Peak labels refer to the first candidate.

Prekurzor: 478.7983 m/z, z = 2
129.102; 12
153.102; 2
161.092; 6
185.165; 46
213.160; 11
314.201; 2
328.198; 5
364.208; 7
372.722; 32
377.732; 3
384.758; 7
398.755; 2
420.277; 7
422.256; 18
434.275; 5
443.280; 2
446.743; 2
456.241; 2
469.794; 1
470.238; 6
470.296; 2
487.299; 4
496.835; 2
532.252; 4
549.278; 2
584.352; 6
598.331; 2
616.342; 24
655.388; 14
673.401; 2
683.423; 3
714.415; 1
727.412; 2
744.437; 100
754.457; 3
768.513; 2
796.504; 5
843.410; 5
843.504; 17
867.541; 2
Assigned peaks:
y2	161.092
a2	185.165
b2	213.160
y7-NH3++	364.208
y7++	372.722
b7++	398.755
y8++	422.256
b8++	434.275
prec-H2O++	469.794
b4	470.296
y5	487.299
y6-H2O	598.331
y6	616.342
b6	683.423
y7-NH3	727.412
y7	744.437
a7	768.513
b7	796.504
y8	843.504
b8	867.541
Putative peptide: LVKERGLAA
Est. probability: 0.99
Modified residues: none
Molecular formula: C42H77N13O12
Mass error: +0.6 ppm
Share of listed intensity explained: 77%
Cleavages seen: 7 of 8
Protein match: Dual specificity protein phosphatase 23 (DUSP23, Q9BVJ7)
Location: 110-118
Measured neutral mass: 955.582 Da

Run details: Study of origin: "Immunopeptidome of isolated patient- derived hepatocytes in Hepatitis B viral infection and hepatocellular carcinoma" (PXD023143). Organism of origin: Homo sapiens. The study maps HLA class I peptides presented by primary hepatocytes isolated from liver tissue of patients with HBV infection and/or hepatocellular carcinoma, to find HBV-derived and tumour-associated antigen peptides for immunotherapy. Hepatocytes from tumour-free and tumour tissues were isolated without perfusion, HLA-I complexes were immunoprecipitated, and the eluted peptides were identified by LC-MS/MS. Experimental condition: extract: HLA-I bound peptides (immunoprecipitation). Was there a digestion step? No, the peptides were measured without protease treatment. Fragmentation: HCD; instrument: Orbitrap Fusion Lumos.